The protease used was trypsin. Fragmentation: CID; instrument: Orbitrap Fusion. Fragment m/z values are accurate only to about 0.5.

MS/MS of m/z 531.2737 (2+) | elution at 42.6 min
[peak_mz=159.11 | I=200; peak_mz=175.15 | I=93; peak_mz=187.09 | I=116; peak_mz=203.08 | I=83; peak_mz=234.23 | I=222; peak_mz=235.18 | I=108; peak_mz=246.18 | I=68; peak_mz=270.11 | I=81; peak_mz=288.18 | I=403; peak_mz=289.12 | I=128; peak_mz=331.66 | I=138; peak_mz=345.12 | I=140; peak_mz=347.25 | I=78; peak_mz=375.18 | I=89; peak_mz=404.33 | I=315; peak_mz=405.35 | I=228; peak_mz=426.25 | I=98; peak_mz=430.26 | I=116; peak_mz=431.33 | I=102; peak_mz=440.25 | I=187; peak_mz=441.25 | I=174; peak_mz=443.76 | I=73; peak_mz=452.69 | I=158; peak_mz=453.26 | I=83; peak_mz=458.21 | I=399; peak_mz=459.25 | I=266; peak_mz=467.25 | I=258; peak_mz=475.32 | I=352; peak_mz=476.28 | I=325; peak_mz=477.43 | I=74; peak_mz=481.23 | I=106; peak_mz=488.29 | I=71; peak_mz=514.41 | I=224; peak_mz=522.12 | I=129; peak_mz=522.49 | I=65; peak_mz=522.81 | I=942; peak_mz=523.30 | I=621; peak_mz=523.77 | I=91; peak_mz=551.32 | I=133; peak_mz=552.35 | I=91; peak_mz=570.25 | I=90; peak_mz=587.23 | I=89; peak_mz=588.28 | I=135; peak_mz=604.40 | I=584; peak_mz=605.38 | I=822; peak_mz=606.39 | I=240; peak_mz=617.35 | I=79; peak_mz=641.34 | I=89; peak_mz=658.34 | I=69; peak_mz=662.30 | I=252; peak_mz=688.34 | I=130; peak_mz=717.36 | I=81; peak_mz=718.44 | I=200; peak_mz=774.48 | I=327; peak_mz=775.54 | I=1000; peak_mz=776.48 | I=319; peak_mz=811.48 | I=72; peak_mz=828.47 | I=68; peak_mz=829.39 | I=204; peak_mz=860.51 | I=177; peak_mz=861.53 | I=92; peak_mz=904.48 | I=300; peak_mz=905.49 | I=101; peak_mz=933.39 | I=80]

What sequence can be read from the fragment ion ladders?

The uncharged mass of the precursor at m/z 531.2737 (2+) is 1060.533 Da.

y ladder, starting at 19.018 for water plus a proton, read from the C-terminus:
y2 234.23: +215.21 = possibly K/Q + S, or N + T
y3 347.25: +113.02 = L/I
y4 404.33: +57.08 = G
y5 475.32: +70.99 = A
y6 604.40: +129.08 = E
y7 717.36: +112.96 = L/I
y8 774.48: +57.12 = G
Delta (MH+ - last y): 287.06 = possibly M + R, or T + W

Reading from the N-terminal end, the b series starts at a proton (1.007):
b2 159.11: +158.10 = possibly A + S, or G + T
b3 288.18: +129.07 = E
b4 345.12: +56.94 = G
b5 458.21: +113.09 = L/I
b6 587.23: +129.02 = E
b7 658.34: +71.11 = A
b9 828.47: +170.13 = possibly A + V, or G + L/I
End of the b ladder to MH+ - H2O: 215.06 = possibly K/Q + S, or N + T

So far the sequence reads <gap 158.10>EGLEAGL<gap 215.21>, with masses in place of the unread parts. L = Leu or Ile.

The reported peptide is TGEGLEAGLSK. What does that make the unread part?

TG accounts for the 158.10 gap (calc. 158.069).
SK accounts for the 215.21 gap (calc. 215.127).
Calculated mass 1060.540 Da; observed 1060.533 Da.

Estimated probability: 99%
Ions assigned:
604.40: y6+
288.18: b3+
458.21: b5+
475.32: y5+
774.48: y8+
404.33: y4+
234.23: y2+
159.11: b2+
440.25: b5-H2O+
345.12: b4+
430.26: a5+
587.23: b6+
717.36: y7+
270.11: b3-H2O+
347.25: y3+
811.48: b9-NH3+
658.34: b7+
828.47: b9+
522.49: precursor-H2O++